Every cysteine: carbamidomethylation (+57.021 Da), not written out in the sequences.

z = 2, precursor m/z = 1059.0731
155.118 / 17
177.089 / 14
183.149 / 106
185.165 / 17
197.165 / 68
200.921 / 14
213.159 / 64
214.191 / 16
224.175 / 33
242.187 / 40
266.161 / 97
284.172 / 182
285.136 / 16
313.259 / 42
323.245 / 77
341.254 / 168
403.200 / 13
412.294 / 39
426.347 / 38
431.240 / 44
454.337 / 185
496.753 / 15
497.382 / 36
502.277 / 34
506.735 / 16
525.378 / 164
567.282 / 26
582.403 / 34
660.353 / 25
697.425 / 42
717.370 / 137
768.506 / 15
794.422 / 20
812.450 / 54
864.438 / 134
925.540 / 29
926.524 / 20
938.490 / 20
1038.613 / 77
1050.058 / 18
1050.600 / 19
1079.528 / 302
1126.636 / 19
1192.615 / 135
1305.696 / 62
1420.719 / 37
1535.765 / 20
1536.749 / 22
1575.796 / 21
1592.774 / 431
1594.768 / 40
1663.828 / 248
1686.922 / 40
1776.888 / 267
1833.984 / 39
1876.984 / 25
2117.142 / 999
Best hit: KLVLAGDDLLSQFGGTAFHK
Confidence: confident
Mods: none
Chemical formula: C97H153N25O28
Calculated mass: 2116.1317 Da
Precursor mass error: -0.0 ppm
Bond coverage: 15 of 19
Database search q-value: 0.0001
From protein: Putative myo-inositol-1-phosphate synthase (NVIE_008100, A0A060HP99)
Position in protein: 169-188
Organism: Nitrososphaera viennensis
Measured neutral mass: 2116.132 Da
Peak labels: 185.165 [int. LV-28], 213.159 [int. LV], 214.191 [a2], 224.175 [b2-18], 242.187 [b2], 266.161 [y2-18], 284.172 [y2], 285.136 [int. FH], 313.259 [a3], 323.245 [b3-18], 341.254 [b3], 426.347 [a4], 431.240 [y3], 454.337 [b4], 497.382 [a5], 502.277 [y4], 525.378 [b5], 582.403 [b6], 660.353 [y6], 697.425 [b7], 717.370 [y7], 812.450 [b8], 864.438 [y8], 925.540 [b9], 938.490 [y18^2], 1038.613 [b10], 1050.058 [precursor-18^2], 1079.528 [y10], 1192.615 [y11], 1305.696 [y12], 1420.719 [y13], 1535.765 [y14], 1592.774 [y15], 1663.828 [y16], 1686.922 [b17], 1776.888 [y17], 1833.984 [b18], 2117.142 [precursor]

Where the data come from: The sample material stems from Nitrososphaera viennensis EN76. enzyme=trypsin. Tandem mass spectra were obtained on Q Exactive Plus. Note that fragments of known charge are reported as if singly charged.